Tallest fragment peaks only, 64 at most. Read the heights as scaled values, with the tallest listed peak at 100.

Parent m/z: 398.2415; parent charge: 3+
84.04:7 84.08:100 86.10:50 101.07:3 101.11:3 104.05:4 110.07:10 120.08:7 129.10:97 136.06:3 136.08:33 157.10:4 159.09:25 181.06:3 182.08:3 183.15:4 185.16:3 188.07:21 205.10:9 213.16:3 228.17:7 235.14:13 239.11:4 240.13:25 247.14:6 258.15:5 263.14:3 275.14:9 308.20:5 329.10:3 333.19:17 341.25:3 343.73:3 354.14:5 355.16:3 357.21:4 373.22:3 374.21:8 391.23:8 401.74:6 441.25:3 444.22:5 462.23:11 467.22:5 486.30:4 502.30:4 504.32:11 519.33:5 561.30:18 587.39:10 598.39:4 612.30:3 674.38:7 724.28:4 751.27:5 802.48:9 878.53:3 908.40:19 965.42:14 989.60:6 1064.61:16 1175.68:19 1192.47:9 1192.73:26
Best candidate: KYVKIVEKW (confidence 99%)
PTMs: none; Matched intensity: 50%; Bonds covered: 7 of 8; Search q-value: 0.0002; Source protein: RWD domain-containing protein 3 (RWDD3, Q9Y3V2); Organism: Homo sapiens; Measured neutral mass: 1191.703 Da
Fragment ions:
84.04 7 immonium E-H2O
84.08 100 immonium K-NH3
86.10 50 immonium L/I
101.07 3 unassigned
101.11 3 a1
104.05 4 unassigned
110.07 10 unassigned
120.08 7 unassigned
129.10 97 unassigned
136.06 3 unassigned
136.08 33 immonium Y
157.10 4 unassigned
159.09 25 immonium W
181.06 3 unassigned
182.08 3 unassigned
183.15 4 unassigned
185.16 3 unassigned
188.07 21 unassigned
205.10 9 y1
213.16 3 unassigned
228.17 7 unassigned
235.14 13 unassigned
239.11 4 unassigned
240.13 25 unassigned
247.14 6 unassigned
258.15 5 unassigned
263.14 3 unassigned
275.14 9 b2-NH3
308.20 5 b5-NH3^2
329.10 3 unassigned
333.19 17 y2
341.25 3 VKI internal
343.73 3 unassigned
354.14 5 unassigned
355.16 3 unassigned
357.21 4 VEK internal
373.22 3 b3-H2O
374.21 8 b3-NH3
391.23 8 b3
401.74 6 y6^2
441.25 3 unassigned
444.22 5 y3-H2O
462.23 11 y3
467.22 5 unassigned
486.30 4 unassigned
502.30 4 b4-NH3
504.32 11 YVKI internal
519.33 5 b4
561.30 18 y4
587.39 10 unassigned
598.39 4 unassigned
612.30 3 unassigned
674.38 7 y5
724.28 4 unassigned
751.27 5 unassigned
802.48 9 y6
878.53 3 unassigned
908.40 19 unassigned
965.42 14 unassigned
989.60 6 unassigned
1064.61 16 y8
1175.68 19 unassigned
1192.47 9 unassigned
1192.73 26 unassigned

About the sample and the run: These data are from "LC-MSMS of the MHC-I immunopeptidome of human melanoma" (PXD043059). The sample derives from Homo sapiens. Conditions of this sample: extract: MHC class I immunoprecipitated peptides. The workflow contained no protease digestion step. MS used: orbitrap.